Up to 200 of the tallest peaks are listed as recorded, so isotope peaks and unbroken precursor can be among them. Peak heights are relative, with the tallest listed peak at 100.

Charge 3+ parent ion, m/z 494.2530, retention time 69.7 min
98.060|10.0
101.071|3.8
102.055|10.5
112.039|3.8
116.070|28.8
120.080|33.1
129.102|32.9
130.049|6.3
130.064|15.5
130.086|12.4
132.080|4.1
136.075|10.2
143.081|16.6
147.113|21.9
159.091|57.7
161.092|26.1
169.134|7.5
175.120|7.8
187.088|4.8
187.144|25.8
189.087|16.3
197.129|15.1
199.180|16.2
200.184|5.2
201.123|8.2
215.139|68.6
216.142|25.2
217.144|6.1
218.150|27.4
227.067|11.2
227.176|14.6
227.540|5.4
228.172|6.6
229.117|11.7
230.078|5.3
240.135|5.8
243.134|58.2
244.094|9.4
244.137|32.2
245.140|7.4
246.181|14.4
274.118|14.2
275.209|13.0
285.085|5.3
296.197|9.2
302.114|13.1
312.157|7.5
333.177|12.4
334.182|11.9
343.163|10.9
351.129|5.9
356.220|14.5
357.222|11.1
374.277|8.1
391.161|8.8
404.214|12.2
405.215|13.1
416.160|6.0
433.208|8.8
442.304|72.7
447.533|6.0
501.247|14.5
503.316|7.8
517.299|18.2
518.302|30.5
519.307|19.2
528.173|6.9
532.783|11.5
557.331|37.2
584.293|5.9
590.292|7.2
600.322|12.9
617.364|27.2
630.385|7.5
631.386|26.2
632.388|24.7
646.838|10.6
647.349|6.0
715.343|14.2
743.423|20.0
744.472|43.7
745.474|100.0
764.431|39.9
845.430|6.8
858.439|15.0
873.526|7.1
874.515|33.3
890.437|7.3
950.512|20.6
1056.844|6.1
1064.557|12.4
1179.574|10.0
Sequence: STLDNWFNEVKK
Estimated confidence: 0.99
Lower-ranked matches: nothing close
Molecular formula: C67H101N17O21
Matched intensity: 26%
Backbone bonds with an ion: 10 of 11
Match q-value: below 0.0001
Source protein: SWI2/SNF2 ISWI-like (AT hook) (TGME49_273870, S8F5C2)
Neutral mass: 1479.737 Da
Residues whose order the peaks leave open: S1-T2
Explained peaks: {"147.11": "y1", "275.21": "y2", "374.28": "y3", "503.32": "y4", "617.36": "y5", "764.43": "y6", "950.51": "y7", "1064.56": "y8", "532.78": "y8^2+", "1179.57": "y9", "590.29": "y9^2+", "646.84": "y10^2+", "189.09": "b2", "129.10": "y1-18", "130.09": "y1-17", "161.09": "a2", "343.16": "internal-LDN", "391.16": "internal-FNE", "416.16": "internal-DNW", "102.06": "imm(E)", "120.08": "imm(F)", "159.09": "imm(W)"}
Likely co-fragmented peptide: LELLLADAK [z=2] - y2 218.15, b2 243.13, y3 333.18, b3 356.22, y4 404.21, y5 517.30, y6 630.39

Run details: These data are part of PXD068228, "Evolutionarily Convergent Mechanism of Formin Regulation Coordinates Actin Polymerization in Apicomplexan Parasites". The sample derives from Toxoplasma gondii ME49. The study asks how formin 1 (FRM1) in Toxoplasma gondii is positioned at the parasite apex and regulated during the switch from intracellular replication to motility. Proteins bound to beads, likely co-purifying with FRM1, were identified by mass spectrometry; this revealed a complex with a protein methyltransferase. Experimental condition: strain: ME49; extract: in-gel tryptic digest. Peptides were generated by digestion with trypsin. Which instrument? Orbitrap Eclipse.